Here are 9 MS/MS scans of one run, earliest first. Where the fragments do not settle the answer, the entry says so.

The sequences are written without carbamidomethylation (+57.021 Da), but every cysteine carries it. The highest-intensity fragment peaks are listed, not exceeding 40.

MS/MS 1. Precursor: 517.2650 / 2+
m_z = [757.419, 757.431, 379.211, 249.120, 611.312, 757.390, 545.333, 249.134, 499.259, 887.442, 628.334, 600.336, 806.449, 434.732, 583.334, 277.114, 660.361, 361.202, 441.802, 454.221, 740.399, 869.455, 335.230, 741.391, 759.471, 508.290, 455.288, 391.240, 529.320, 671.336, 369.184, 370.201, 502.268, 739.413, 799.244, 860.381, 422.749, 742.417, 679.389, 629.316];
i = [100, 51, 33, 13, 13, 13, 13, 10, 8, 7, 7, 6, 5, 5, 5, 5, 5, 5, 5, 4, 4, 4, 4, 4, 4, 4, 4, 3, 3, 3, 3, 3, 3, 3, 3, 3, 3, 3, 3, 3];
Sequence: FEPDRLEK
Est. probability: 90%
Also possible: none
Modified residues: none; Chemical formula: C46H72N12O15
Interpreted peaks: y6 757.419, y6++ 379.211, a2 249.120, internal PDRLE 611.312, y4 545.333, b7 887.442, y7-H2O++ 434.732, b2 277.114, y5 660.361, y6-NH3 740.399, internal PDR 369.184, y6-H2O++ 370.201, y6-H2O 739.413

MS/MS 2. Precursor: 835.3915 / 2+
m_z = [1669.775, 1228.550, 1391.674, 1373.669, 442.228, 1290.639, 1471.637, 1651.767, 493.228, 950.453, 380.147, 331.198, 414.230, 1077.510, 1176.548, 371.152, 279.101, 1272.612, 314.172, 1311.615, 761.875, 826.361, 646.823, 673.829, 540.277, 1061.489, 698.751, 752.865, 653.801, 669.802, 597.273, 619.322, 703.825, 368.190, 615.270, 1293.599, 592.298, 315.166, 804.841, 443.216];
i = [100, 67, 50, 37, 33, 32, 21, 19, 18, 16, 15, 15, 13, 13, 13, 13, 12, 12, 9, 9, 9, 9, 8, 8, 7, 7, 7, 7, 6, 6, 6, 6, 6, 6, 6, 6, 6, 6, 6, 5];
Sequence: VVDQPDADHVTLTME
Est. probability: 99%
Also possible: none
Modified residues: none; Chemical formula: C70H112N18O27S
Interpreted peaks: parent 1669.775, y11 1228.550, b13 1391.674, b13-H2O 1373.669, b4 442.228, b12 1290.639, y13 1471.637, y4 493.228, y3 380.147, y2 279.101, b12-H2O 1272.612, b3 314.172, b14++ 761.875, b14-H2O++ 752.865, y12-H2O++ 669.802

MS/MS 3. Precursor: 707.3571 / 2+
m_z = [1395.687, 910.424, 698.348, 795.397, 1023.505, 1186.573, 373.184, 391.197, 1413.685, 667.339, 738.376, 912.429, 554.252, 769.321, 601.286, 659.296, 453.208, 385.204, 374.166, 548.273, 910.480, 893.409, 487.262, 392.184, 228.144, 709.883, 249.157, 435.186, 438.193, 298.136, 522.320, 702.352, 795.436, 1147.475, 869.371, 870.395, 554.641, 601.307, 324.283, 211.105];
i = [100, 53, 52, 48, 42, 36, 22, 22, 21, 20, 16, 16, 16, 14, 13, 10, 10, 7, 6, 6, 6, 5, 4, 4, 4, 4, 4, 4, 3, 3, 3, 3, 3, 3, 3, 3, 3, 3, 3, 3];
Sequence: QVYIDGALTYDR
Est. probability: 99%
Also possible: none
Modified residues: none; Chemical formula: C63H96N16O21
Interpreted peaks: y8 910.424, parent-H2O++ 698.348, y7 795.397, y9 1023.505, y10 1186.573, b3-H2O 373.184, b3 391.197, y5 667.339, y6 738.376, y4 554.252, b6-NH3 659.296, y3 453.208, b3-NH3 374.166, internal YID 392.184, b2-NH3 211.105

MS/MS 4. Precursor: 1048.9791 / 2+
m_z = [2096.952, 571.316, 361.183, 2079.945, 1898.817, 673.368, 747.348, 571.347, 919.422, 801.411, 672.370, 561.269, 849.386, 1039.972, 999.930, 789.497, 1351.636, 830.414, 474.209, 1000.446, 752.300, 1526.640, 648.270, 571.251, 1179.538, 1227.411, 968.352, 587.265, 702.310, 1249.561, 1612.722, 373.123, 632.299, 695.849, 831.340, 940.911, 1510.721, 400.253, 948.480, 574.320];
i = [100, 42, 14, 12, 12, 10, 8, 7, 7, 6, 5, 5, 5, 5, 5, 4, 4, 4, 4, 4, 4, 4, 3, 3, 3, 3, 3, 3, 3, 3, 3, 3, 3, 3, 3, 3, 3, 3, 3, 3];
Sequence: VVQ(+0.98)TCSATADDFETPIDAR
Est. probability: 95%
Also possible: none
Modified residues: deamidation on Q3; Chemical formula: C87H137N23O35S
Interpreted peaks: parent 2096.952, y5 571.316, y3 361.183, y17 1898.817, b9 919.422, y7 801.411, y6 672.370, parent-H2O++ 1039.972, b14 1526.640, b5-H2O 571.251, y11 1249.561, y17-H2O++ 940.911, y8 948.480

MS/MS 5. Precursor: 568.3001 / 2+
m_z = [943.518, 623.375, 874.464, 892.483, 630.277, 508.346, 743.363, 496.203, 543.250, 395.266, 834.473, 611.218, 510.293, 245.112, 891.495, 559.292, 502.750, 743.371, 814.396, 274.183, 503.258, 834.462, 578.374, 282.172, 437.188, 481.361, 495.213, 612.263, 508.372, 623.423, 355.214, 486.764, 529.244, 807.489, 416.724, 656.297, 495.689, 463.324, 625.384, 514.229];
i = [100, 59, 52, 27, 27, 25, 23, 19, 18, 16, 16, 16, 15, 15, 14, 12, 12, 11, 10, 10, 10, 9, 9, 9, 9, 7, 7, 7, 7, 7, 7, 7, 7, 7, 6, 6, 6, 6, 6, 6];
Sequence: IPAIIDPNGPE
Est. probability: 98%
Also possible: none
Modified residues: none; Chemical formula: C51H82N12O17
Interpreted peaks: b6 623.375, b9-NH3 874.464, b5 508.346, y5-NH3 496.203, b4 395.266, b8 834.473, internal PAIID 510.293, y2 245.112, b9 891.495, parent-H2O++ 559.292, y5-H2O 495.213

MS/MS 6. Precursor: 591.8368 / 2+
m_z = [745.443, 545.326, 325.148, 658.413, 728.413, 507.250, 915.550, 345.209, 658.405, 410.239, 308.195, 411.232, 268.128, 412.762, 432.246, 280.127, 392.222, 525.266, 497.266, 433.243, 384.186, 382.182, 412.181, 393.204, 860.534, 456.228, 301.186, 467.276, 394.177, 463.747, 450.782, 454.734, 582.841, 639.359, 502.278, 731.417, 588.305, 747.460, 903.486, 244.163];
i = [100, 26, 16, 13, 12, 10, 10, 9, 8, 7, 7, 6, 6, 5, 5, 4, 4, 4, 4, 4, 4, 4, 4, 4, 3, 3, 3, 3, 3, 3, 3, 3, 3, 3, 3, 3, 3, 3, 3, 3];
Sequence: N(-17.03)GLGISILSTPK
Est. probability: 70%
Also possible: something unlisted (30%)
Interpreted peaks: y7 745.443, y5 545.326, b4 325.148, y6 658.413, y7-NH3 728.413, b6-H2O 507.250, y9 915.550, y3 345.209, b3 268.128, y4 432.246, b6 525.266, parent-H2O++ 582.841, y2 244.163

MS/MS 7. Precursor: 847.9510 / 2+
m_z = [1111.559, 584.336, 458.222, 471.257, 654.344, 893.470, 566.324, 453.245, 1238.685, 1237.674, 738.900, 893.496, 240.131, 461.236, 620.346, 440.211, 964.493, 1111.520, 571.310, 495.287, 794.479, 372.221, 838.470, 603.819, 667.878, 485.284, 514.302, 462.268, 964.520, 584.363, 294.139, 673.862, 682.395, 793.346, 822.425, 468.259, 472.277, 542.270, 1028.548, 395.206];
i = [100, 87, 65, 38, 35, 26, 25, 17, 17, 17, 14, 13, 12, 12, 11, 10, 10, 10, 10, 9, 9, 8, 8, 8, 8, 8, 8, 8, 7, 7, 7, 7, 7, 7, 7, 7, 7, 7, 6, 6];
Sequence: VAASAALPLESNLPAAAE
Est. probability: 90%
Also possible: none
Modified residues: none; Chemical formula: C74H123N19O26
Interpreted peaks: y11 1111.559, b7 584.336, y5 458.222, b6 471.257, internal PLESNL 654.344, b7-H2O 566.324, b6-H2O 453.245, b13 M+1 1238.685, b13 1237.674, internal PAA 240.131, y5-H2O 440.211, y6 571.310, b9 794.479

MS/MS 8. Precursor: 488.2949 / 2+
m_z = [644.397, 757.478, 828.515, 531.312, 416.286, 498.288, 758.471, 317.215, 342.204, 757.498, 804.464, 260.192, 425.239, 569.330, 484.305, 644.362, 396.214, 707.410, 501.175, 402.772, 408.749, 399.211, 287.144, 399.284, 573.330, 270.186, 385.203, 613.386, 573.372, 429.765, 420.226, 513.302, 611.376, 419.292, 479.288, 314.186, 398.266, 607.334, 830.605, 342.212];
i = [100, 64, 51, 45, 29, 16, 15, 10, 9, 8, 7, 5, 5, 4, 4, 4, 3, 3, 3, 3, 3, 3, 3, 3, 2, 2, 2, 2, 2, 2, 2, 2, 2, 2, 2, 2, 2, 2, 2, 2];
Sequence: FAIIDVGLK
Est. probability: 99%
Also possible: none
Modified residues: none; Chemical formula: C47H78N10O12
Interpreted peaks: y6 644.397, y7 757.478, y8 828.515, y5 531.312, y4 416.286, y3 317.215, internal IID 342.204, y2 260.192, y5-H2O 513.302, parent-H2O++ 479.288, b3-H2O 314.186

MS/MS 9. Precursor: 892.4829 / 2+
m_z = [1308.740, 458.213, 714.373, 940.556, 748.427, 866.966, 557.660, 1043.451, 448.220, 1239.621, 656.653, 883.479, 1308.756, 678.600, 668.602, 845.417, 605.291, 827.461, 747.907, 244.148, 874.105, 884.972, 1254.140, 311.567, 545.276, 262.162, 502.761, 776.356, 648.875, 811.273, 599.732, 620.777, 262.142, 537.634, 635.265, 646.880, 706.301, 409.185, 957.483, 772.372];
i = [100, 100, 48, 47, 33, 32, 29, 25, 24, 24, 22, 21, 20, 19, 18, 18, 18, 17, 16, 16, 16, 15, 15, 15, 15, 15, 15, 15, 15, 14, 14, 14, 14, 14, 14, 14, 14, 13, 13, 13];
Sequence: TTSWPTAVLIGGVEQPK
Est. probability: 70%
Also possible: something unlisted (30%)
Interpreted peaks: b4-H2O 458.213, y7 714.373, y9 940.556, parent-H2O++ 883.479, y13 1308.756, y8 827.461, y14++ 747.907, a3 262.142

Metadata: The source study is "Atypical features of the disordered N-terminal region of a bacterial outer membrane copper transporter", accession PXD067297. The sample material stems from Caulobacter vibrioides NA1000. Sample conditions: strain: NA1000; medium: PYE. The proteins underwent trypsin digestion. Source instrument: timsTOF Pro.